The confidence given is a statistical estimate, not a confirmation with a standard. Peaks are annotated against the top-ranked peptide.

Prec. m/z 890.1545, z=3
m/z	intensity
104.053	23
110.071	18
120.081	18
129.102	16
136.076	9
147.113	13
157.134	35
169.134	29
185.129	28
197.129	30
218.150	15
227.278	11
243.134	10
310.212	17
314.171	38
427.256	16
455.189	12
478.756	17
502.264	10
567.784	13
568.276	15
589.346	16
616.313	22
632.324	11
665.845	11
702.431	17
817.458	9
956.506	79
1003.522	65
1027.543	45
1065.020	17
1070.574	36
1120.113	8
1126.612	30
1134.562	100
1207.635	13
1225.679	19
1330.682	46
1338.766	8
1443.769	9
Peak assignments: y1 at 147.113, y8 at 956.506, y8^2 at 478.756, y9 at 1027.543, y10 at 1126.612, y11 at 1225.679, y12 at 1338.766, b6 at 589.346, b7 at 702.431, b8 at 817.458, b10 at 1003.522, b10^2 at 502.264, b11 at 1134.562, b11^2 at 567.784, b12^2 at 616.313, b13 at 1330.682, b13^2 at 665.845, b14 at 1443.769, y1-H2O at 129.102, internal-LA-CO at 157.134, internal-PV-CO at 169.134, internal-LA at 185.129, internal-PV at 197.129, internal-EL at 243.134, internal-PVI at 310.212, internal-PNNE at 455.189, internal-PNNEL at 568.276, imm. M at 104.053, imm. H at 110.071
Matches:
1. HGPLALIDADMPVIVVAPNNELLEK [99%]
Elemental formula: C120H198N30O36S; Calculated monoisotopic mass: 2667.4306 Da; Precursor mass error: +4.2 ppm; Matched intensity: 80%; Bonds covered: 12 of 24; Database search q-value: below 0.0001

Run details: The proteins had been digested by trypsin. The peptide ions were fragmented by HCD.